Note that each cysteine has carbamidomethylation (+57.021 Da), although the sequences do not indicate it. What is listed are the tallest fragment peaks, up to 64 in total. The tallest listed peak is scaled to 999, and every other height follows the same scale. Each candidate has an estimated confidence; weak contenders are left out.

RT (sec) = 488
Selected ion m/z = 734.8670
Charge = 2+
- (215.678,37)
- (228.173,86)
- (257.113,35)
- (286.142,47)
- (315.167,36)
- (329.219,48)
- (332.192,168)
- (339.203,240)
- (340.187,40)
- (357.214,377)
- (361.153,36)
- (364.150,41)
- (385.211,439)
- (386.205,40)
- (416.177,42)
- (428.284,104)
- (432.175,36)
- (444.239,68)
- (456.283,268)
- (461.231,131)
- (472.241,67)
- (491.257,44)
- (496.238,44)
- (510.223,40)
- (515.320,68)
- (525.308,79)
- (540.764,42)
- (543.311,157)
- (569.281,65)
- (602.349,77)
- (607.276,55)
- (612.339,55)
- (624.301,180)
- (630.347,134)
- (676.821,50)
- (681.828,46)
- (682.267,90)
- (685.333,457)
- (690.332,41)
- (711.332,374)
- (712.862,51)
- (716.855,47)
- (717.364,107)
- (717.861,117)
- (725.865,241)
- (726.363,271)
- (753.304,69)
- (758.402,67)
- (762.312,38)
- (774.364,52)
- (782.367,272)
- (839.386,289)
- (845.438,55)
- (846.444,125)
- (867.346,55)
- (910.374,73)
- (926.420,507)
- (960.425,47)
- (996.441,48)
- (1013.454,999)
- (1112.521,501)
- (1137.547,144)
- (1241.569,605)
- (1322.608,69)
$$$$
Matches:
  VKEVSSGASYEANK - near certain, 99%
Calculated mass: 1467.7205 Da
Intensity explained: 79%
Backbone bonds with an ion: 12 of 13
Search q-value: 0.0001
From protein: Uncharacterized protein (EDS130_LOCUS8508, A0A815FEY7)
Position in protein: 15-28
Order not fixed by the main ion series: A12-N13
Labelled peaks:
m/z 228.173: b2
m/z 315.167: y3-NH3
m/z 329.219: a3
m/z 332.192: y3
m/z 339.203: b3-H2O
m/z 340.187: b3-NH3
m/z 357.214: b3
m/z 364.150: internal-YEA
m/z 428.284: a4
m/z 456.283: b4
m/z 461.231: y4
m/z 496.238: b10-NH3^2+
m/z 515.320: a5
m/z 525.308: b5-H2O
m/z 543.311: b5
m/z 569.281: b11^2+
m/z 602.349: a6
m/z 607.276: y5-NH3
m/z 612.339: b6-H2O
m/z 624.301: y5
m/z 630.347: b6
m/z 676.821: y13-NH3^2+
m/z 685.333: y13^2+
m/z 711.332: y6
m/z 725.865: prec-H2O^2+
m/z 726.363: prec-NH3^2+
m/z 758.402: b8
m/z 782.367: y7
m/z 839.386: y8
m/z 845.438: b9
m/z 926.420: y9
m/z 996.441: y10-NH3
m/z 1013.454: y10
m/z 1112.521: y11
m/z 1137.547: b11
m/z 1241.569: y12
m/z 1322.608: b13

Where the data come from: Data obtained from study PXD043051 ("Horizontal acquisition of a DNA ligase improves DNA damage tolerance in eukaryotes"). Organism: Adineta vaga. Sample conditions: material: whole animal soluble protein extract. Proteins were cut into peptides with trypsin. The mass spectrometer was timsTOF Pro.